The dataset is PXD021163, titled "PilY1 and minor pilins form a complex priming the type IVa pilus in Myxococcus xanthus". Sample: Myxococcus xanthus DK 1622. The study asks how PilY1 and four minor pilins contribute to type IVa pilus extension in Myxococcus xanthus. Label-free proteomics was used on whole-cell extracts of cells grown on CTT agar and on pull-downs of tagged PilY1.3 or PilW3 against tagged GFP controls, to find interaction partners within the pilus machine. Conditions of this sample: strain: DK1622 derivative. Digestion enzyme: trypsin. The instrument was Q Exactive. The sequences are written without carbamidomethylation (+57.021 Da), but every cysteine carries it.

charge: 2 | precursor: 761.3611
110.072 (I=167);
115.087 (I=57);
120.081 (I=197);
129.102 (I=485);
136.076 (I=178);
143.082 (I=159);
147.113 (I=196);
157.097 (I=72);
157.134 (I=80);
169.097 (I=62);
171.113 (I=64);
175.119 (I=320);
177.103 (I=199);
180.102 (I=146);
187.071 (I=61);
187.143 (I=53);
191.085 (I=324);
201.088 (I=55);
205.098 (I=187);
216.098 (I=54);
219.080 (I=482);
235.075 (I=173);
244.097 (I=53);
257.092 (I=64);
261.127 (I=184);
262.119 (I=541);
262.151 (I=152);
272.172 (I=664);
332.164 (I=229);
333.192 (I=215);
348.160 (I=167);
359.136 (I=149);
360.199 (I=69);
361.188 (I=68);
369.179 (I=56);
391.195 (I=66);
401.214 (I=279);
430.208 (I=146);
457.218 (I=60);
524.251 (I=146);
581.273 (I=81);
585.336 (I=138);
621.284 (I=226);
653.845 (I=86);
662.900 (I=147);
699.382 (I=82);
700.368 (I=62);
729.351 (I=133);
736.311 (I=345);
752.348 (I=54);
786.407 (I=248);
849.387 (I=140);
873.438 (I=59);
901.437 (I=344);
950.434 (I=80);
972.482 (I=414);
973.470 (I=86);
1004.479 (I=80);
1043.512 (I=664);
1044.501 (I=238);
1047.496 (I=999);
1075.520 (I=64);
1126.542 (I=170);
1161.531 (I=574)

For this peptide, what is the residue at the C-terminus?
R, arginine.

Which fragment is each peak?
y(1): 175.119
a(2): 191.085
b(2): 219.080
y(2): 272.172
b(3): 332.164
y(3): 401.214
y(5): 585.336
y(6): 699.382
precursor-H2O^2: 752.348
y(7): 786.407
y(8): 901.437
y(9): 972.482
y(10): 1043.512

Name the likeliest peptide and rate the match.
1. SMLM(ox)AADSNAIEPR - 0.85
2. something unlisted - 0.15
Likely co-fragmented peptide: GFGVNPTIDTEESR, charge 2, m/z 761.36; its peaks: b(2) 205.098, b(3) 262.119, y(2) 262.151, b(4) 361.188, y(3) 391.195, y(5) 621.284, y(6) 736.311, y(9) 1047.496